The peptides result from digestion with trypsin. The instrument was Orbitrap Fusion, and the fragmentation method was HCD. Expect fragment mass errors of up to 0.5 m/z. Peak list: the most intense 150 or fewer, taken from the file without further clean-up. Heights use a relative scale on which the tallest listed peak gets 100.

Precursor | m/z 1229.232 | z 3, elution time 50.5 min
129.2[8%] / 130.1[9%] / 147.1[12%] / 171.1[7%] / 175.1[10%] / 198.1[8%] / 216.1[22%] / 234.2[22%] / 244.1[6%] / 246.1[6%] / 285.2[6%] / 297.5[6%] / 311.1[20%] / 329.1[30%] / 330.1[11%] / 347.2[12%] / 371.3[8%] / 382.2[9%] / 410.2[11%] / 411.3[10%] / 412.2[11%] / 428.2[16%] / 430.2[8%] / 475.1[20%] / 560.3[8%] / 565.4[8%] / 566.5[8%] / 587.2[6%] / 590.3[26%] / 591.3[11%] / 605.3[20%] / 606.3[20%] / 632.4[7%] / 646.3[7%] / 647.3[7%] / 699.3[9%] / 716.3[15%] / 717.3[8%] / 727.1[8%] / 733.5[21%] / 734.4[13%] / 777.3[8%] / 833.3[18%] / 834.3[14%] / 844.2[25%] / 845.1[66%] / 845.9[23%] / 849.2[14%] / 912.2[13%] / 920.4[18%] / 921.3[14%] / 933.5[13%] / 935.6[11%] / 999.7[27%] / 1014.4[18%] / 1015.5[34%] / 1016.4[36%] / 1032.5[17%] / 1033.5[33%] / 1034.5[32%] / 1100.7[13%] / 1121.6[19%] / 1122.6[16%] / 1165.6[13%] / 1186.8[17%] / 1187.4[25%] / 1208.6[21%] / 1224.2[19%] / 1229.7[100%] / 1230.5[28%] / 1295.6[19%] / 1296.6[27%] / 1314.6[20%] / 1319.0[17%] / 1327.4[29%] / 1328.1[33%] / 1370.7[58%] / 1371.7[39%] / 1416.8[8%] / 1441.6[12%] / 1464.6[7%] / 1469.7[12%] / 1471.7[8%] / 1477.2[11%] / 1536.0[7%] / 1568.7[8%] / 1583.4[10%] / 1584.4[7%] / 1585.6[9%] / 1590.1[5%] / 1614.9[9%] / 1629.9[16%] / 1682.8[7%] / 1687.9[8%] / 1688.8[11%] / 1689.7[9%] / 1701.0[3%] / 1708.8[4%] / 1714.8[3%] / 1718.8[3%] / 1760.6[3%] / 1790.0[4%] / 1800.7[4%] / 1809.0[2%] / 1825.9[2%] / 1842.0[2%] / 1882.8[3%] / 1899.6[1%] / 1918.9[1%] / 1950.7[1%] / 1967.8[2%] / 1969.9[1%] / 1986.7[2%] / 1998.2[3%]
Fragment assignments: [(147.1, "y1"), (234.2, "y2"), (347.2, "y3"), (475.1, "y4"), (590.3, "y5"), (920.4, "y8"), (1034.5, "y9"), (1121.6, "y10"), (1208.6, "y11"), (1295.6, "y12"), (1469.7, "y14"), (1327.4, "y26^2+"), (216.1, "b2"), (329.1, "b3"), (428.2, "b4"), (733.5, "b7"), (1032.5, "b10"), (565.4, "b11^2+"), (129.2, "y1-H2O"), (130.1, "y1-NH3"), (1967.8, "y19-H2O"), (198.1, "b2-H2O"), (1682.8, "b17-NH3"), (1969.9, "b20-H2O"), (933.5, "a9"), (1186.8, "y23^2+ or b24-H2O^2+"), (591.3, "y5 iso1"), (734.4, "b7 iso1"), (921.3, "y8 iso1"), (1122.6, "y10 iso1")]
Best candidate: QSLVPAHPMAPPSPSTTSSNNNSSSSSNSGWDQLSK picked at isotope +1 [weak]; alternatively QSLVPAHPMAPPSPSTTSSN(deam)NNSSSSSNSGWDQLSK [very weak]; alternatively QSLVPAHPMAPPSPSTTSSNN(deam)NSSSSSNSGWDQLSK [very weak]; alternatively QSLVPAHPMAPPSPSTTSSNNN(deam)SSSSSNSGWDQLSK [very weak]
Protein match: RNA-binding motif, single-stranded-interacting protein 1 (Rbms1, Q91W59); Taxon: Mus musculus; Observed mass: 3684.674 Da (M+1 peak)